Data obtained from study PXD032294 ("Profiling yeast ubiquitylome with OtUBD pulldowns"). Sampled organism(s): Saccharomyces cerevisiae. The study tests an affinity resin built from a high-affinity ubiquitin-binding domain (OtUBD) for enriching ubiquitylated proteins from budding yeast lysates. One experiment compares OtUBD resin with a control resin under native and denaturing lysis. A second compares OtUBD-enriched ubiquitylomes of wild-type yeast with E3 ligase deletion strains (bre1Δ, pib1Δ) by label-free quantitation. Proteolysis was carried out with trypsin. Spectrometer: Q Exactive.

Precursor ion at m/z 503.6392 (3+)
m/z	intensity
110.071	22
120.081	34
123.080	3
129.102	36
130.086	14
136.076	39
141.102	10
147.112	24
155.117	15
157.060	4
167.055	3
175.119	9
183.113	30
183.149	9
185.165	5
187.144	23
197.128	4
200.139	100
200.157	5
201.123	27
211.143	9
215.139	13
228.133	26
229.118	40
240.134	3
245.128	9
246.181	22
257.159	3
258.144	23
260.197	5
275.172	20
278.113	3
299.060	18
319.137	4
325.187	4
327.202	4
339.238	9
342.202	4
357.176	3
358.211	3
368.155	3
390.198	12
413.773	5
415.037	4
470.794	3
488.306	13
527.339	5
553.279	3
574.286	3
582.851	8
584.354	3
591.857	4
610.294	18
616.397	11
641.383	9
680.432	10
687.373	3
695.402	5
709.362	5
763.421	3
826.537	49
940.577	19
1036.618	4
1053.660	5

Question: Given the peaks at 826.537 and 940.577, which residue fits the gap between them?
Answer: Observed difference: 114.040. Matching residue: asparagine (N). Residue mass: 114.043.

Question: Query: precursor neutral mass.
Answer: Take the m/z, subtract 1.00728, multiply what remains by 3, and you get 1507.896 Da.

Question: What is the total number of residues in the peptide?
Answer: 13 residues long.

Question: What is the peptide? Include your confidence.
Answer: NLVEINPLKLEVK (confident, 99%)

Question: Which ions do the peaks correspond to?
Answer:
- a2, 200.139
- y7, 826.537
- y1-H2O, 129.102
- b2, 228.133
- y1, 147.112
- y2, 246.181
- y8, 940.577
- y1-NH3, 130.086
- y4, 488.306
- y5, 616.397
- internal PLKLEV, 680.432
- y11²⁺, 641.383
- internal PLK, 339.238
- y10-H2O²⁺, 582.851
- y7²⁺, 413.773
- y9²⁺, 527.339
- y9, 1053.660
- internal LVE, 342.202
- y10²⁺, 591.857
- internal INP, 325.187
- b3, 327.202
- y8²⁺, 470.794
- internal EIN, 357.176

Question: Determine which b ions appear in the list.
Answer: b2 and b3.

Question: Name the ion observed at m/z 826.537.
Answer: Peak at m/z 826.537, assigned y7: the last 7 residues (PLKLEVK), charge 1+.

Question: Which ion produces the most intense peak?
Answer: The ion a2 accounts for m/z 200.139: the first 2 residues (NL), charge 1+, minus CO.